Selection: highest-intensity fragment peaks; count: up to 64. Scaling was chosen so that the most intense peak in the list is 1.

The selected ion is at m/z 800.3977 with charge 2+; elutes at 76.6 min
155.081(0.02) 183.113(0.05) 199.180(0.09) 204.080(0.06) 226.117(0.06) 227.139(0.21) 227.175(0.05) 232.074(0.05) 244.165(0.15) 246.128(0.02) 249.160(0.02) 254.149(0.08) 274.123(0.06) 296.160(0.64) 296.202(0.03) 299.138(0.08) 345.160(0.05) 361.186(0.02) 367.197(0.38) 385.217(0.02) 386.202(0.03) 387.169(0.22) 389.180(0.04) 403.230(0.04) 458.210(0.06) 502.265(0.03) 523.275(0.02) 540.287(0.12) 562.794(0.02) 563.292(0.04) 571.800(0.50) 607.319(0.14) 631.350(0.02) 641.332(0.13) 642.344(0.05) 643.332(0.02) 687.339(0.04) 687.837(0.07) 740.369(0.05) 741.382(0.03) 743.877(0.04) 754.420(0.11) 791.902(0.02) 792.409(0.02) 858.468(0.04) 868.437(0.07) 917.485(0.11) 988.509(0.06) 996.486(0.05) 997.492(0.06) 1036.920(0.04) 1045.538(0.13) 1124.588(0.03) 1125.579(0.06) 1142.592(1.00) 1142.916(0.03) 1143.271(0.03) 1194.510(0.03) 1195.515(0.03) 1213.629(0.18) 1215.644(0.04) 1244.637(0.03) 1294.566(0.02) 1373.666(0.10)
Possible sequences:
* [+42.0106]-ALC[+57.0215]APGAYLTHQQK (confidence 0.99)
Modifications: acetylation on the N-terminus and carbamidomethylation on C3
Molecular formula: C70H110N20O21S
Theoretical neutral mass: 1598.7875 Da
Residues the ladder does not order: Q12-K14
Fragment ions: [(403.230, "y3+"), (540.287, "y4+"), (641.332, "y5+"), (754.420, "y6+"), (917.485, "y7+"), (988.509, "y8+"), (1045.538, "y9+"), (523.275, "y9++"), (1142.592, "y10+"), (571.800, "y10++"), (1213.629, "y11+"), (607.319, "y11++"), (1373.666, "y12+"), (687.339, "y12++"), (743.877, "y13++"), (227.139, "b2+"), (387.169, "b3+"), (458.210, "b4+"), (385.217, "y3-H2O+"), (386.202, "y3-NH3+"), (1124.588, "y10-H2O+"), (1125.579, "y10-NH3+"), (562.794, "y10-H2O++"), (563.292, "y10-NH3++"), (155.081, "internal PG"), (204.080, "internal C[+57.0215]A-CO"), (226.117, "internal APG"), (232.074, "internal C[+57.0215]A"), (246.128, "internal LC[+57.0215]-CO"), (274.123, "internal LC[+57.0215]"), (345.160, "internal LC[+57.0215]A"), (389.180, "internal PGAY"), (502.265, "internal PGAYL"), (687.837, "y12++ iso1")]

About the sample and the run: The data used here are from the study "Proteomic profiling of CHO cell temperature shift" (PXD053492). Sample origin: Cricetulus griseus. Recorded for this sample: strain: CHO-K1 (monoclonal antibody producing); material: cells; medium: SFM-II; treatment: 37 °C (no shift). Cleavage enzyme: trypsin. MS/MS on Orbitrap Eclipse, fragmentation by HCD.